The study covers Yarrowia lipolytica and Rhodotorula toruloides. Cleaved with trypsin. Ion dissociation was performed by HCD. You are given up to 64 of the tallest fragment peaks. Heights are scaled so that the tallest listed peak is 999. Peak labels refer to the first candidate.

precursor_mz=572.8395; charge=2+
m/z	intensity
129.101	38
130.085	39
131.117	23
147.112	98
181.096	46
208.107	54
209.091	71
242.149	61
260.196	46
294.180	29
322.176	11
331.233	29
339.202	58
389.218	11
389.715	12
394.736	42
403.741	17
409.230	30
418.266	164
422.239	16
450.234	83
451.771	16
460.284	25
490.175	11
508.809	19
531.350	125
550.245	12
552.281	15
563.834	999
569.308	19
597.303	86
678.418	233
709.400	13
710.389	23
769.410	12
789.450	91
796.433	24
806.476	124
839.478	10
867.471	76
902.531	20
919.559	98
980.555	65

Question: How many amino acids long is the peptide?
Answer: 10 residues in total.

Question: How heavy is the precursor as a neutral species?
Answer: 1143.664 Da, obtained as 2 × (m/z − 1.00728).

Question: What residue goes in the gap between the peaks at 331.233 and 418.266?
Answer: The step is 87.033; serine (S) has residue mass 87.032 and matches it.

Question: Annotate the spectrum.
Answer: 129.10 = y1-H2O+ | 130.09 = y1-NH3+ | 147.11 = y1+ | 208.11 = b2-H2O+ | 209.09 = b2-NH3+ | 242.15 = int. IQ | 260.20 = y2+ | 322.18 = b3-NH3+ | 331.23 = y3+ | 339.20 = b3+ | 389.22 = int. IQF | 394.74 = y7-H2O++ | 403.74 = y7++ | 418.27 = y4+ | 450.23 = b4-NH3+ | 451.77 = y8-NH3++ | 460.28 = y8++ | 508.81 = y9++ | 531.35 = y5+ | 563.83 = precursor-H2O++ | 597.30 = b5-NH3+ | 678.42 = y6+ | 709.40 = b6-H2O+ | 710.39 = b6-NH3+ | 789.45 = y7-NH3+ | 796.43 = b7-H2O+ | 806.48 = y7+ | 867.47 = b8-H2O+ | 902.53 = y8-NH3+ | 919.56 = y8+ | 980.56 = b9-H2O+

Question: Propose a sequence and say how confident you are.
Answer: QPIQFISALK
ID confidence: 99%

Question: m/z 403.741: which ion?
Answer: m/z 403.741 corresponds to y7++, i.e. the last 7 residues (QFISALK), charge 2+.

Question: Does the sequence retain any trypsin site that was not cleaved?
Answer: There are none.

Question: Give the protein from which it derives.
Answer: Transaldolase (FGENESH: predicted gene_12.96, A0A0K3CNM1, Rhodotorula toruloides), residues 758 to 767; the same sequence is also encoded elsewhere (other genes: 1).

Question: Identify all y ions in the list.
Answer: y1, y2, y3, y4, y5, y6, y7, y8 and y9.